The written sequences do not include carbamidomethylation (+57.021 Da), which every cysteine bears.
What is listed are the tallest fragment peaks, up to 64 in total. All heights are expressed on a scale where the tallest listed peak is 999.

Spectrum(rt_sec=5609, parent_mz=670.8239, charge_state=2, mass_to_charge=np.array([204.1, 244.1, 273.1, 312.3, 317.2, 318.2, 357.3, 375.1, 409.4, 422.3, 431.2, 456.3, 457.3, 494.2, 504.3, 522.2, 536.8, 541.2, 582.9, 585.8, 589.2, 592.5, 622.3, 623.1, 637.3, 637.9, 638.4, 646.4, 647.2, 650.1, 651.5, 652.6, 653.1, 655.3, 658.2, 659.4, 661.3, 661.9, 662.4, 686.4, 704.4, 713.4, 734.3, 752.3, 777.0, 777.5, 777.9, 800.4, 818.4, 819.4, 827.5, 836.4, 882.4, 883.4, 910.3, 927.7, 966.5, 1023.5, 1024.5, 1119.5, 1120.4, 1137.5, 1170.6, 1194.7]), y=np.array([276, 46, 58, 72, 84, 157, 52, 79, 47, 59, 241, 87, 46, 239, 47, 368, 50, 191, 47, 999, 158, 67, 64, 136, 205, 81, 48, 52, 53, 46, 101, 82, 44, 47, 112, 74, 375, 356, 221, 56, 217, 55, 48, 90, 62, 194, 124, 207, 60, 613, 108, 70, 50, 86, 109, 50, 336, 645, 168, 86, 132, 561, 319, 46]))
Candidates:
1. GIFGFDDSANIGK (0.99)
Modifications: none | Backbone bonds with an ion: 9 of 12 | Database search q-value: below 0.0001 | Protein match: Tryptophan--tRNA ligase, cytoplasmic (AB1Y20_001020, A0AB34KAF0) | Position in protein: 246-258 | Species: Prymnesium parvum | Observed mass: 1339.633 Da | Residues the ladder does not order: G1-I2, S8-A9, G12-K13
Marked peaks:
mz,ion
204.1,y2
317.2,y3
318.2,b3
375.1,b4
431.2,y4
494.2,a5
504.3,b5-18
522.2,b5
585.8,y11^2
589.2,y6
637.3,b6
661.9,prec-18^2
686.4,y7-18
704.4,y7
734.3,b7-18
752.3,b7
819.4,y8
882.4,a9
910.3,b9
966.5,y9
1023.5,y10
1024.5,b10
1119.5,b11-18
1120.4,b11-17
1137.5,b11
1170.6,y11

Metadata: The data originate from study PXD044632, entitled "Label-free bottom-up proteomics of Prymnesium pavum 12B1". Sample species: Prymnesium parvum. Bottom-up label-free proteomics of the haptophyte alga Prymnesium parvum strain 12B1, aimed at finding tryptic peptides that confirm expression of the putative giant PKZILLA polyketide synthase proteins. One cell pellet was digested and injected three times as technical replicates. Experimental condition: strain: 12B1; material: lyophilized cell pellet; extract: tryptic peptides (urea/SDS lysate). Digestion of the proteins employed trypsin. Spectra were acquired by CID fragmentation; the instrument was Orbitrap Fusion. Fragment tolerance: 0.5 m/z.